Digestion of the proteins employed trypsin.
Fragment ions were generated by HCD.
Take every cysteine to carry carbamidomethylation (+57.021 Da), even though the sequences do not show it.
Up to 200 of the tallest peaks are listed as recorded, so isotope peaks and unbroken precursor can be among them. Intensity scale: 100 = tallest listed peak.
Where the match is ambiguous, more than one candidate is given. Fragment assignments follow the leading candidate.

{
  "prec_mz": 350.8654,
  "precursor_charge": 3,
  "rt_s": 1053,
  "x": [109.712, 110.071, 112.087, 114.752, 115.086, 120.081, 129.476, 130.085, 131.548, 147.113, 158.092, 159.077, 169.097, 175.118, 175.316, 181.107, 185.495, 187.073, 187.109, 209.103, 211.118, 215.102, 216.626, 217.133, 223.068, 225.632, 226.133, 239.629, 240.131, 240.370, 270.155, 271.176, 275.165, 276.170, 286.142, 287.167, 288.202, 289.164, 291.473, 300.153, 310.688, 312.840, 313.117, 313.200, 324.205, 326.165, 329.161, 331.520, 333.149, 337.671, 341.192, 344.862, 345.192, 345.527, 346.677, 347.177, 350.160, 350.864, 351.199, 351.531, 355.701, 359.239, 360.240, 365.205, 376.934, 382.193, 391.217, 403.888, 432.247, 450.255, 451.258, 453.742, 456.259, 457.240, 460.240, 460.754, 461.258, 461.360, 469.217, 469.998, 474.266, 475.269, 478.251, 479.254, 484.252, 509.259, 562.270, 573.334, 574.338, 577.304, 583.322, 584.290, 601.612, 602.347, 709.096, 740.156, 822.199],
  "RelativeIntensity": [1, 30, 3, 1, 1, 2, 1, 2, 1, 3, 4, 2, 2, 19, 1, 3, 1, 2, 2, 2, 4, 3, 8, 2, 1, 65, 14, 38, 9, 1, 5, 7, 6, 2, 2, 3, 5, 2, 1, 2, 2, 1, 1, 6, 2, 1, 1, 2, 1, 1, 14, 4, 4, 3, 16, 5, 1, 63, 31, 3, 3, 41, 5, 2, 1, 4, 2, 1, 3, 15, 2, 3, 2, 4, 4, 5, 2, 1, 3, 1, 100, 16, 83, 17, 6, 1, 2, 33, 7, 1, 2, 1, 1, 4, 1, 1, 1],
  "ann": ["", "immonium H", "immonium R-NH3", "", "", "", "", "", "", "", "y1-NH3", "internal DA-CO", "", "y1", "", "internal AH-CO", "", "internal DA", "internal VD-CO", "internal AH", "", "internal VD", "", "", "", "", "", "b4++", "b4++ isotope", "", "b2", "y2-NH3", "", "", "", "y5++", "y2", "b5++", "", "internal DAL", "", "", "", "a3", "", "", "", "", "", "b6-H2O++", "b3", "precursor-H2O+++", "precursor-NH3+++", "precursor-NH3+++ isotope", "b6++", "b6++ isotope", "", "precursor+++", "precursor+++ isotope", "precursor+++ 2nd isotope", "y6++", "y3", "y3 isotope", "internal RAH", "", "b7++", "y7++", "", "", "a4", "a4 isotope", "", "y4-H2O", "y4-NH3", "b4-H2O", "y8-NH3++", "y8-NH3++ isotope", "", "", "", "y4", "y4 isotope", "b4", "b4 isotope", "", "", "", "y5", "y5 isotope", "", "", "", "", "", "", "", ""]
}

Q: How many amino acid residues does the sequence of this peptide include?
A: 9 amino acid residues.

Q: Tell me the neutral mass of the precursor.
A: 1049.574 Da. Working: subtract the proton mass 1.00728 from the m/z, then multiply by 3.

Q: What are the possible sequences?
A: [Acetyl]-ARAHVDALR
Assignment confidence: confident